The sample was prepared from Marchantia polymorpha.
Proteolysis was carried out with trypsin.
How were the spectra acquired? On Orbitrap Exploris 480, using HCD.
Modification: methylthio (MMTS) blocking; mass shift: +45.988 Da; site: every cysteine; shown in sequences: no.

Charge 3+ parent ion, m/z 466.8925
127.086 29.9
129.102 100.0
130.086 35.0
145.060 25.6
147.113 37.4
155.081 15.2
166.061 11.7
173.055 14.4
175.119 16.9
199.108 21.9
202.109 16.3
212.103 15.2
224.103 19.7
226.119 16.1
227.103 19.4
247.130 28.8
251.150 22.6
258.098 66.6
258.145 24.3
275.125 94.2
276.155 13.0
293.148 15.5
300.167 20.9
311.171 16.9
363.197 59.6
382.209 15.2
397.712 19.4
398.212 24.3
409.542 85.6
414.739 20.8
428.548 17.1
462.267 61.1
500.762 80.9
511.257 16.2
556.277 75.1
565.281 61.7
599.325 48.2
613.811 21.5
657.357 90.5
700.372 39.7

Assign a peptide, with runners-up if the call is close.
DGPEGDKTHVSTR
How sure: near certain, 99%

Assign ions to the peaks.
y11+++ 409.542
y9++ 500.762
y10-H2O++ 556.277
y10++ 565.281
y4 462.267
y3 363.197
y5 599.325
y6 700.372
a2 145.060
y11++ 613.811
y5++ 300.167
y7++ 414.739
y12+++ 428.548
y1 175.119
b2 173.055